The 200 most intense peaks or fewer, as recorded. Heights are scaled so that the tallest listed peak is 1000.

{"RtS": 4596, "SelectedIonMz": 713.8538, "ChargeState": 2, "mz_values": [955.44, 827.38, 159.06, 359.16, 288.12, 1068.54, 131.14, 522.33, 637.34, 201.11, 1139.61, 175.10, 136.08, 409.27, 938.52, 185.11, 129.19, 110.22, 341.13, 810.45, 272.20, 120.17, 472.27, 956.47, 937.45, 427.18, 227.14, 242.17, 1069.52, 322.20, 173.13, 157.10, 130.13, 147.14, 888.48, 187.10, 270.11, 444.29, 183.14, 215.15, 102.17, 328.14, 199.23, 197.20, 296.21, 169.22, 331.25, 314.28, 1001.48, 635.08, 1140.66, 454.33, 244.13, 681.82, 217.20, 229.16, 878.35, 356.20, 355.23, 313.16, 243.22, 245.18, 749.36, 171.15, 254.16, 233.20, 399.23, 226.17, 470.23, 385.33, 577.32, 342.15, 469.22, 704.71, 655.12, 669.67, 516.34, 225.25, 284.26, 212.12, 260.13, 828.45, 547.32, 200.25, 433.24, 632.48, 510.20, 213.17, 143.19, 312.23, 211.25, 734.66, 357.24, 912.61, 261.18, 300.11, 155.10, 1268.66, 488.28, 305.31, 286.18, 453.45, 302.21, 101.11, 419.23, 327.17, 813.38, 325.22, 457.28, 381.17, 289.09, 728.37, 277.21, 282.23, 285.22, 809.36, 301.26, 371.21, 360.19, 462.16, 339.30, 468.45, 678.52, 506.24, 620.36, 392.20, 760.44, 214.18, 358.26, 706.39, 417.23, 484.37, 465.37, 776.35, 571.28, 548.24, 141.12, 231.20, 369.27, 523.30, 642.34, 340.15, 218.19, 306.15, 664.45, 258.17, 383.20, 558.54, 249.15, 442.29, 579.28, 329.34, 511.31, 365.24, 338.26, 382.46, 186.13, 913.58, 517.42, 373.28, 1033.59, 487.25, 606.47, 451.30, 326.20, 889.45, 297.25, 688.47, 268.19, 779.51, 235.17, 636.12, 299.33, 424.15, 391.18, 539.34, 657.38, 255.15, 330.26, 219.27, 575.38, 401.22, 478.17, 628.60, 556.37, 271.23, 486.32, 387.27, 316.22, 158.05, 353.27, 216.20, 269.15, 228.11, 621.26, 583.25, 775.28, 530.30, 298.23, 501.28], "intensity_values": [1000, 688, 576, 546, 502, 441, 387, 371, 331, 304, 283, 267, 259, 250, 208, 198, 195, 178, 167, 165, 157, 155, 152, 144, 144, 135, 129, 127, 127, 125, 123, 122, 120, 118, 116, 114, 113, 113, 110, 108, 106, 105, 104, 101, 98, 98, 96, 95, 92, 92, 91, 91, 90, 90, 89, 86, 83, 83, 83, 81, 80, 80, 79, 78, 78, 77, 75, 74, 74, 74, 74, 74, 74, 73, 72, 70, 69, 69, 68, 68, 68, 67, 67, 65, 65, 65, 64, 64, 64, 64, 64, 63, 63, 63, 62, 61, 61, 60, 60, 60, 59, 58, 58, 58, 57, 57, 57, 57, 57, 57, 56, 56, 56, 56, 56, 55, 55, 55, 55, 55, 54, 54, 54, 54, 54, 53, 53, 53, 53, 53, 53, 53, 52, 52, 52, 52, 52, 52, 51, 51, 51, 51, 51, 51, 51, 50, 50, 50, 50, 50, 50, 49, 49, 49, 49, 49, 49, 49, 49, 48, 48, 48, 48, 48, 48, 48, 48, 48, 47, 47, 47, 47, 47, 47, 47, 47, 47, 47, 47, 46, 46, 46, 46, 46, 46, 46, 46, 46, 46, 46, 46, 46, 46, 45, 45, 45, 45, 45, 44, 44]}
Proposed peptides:
1. SAEALQW(kyn)DLSFR | 90%
PTMs: oxidation to kynurenine on W7 | Formula: C63H95N17O21 | Calculated mass: 1425.6888 Da | Mass error: +2.9 ppm | Intensity explained: 41% | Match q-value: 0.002 | Residues whose order the peaks leave open: S1-A2
Marked peaks:
  120.17 Imm-F
  131.14 a2
  141.12 b2-H2O
  157.10 y1-H2O
  159.06 b2
  175.10 y1
  260.13 a3
  270.11 b3-H2O
  288.12 b3
  322.20 y2
  331.25 a4
  341.13 b4-H2O
  359.16 b4
  360.19 b4+i
  391.18 y3-H2O
  392.20 y3-NH3
  409.27 y3
  444.29 a5
  472.27 b5
  522.33 y4
  523.30 y4+i
  583.25 b6-NH3
  635.08 y10^2
  637.34 y5
  809.36 y6-H2O
  827.38 y6
  828.45 y6+i
  937.45 y7-H2O
  955.44 y7
  956.47 y7+i
  1001.48 b9-NH3
  1068.54 y8
  1069.52 y8+i
  1139.61 y9
  1140.66 y9+i
  1268.66 y10

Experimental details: Source species: Salmonella phage SPN3US. Sample conditions: material: cells; medium: M9CA medium with glucose. The protein sample was treated with trypsin for digestion. Acquisition was done on Orbitrap Fusion Lumos. Fragment masses are of low resolution, good to about 0.5 m/z.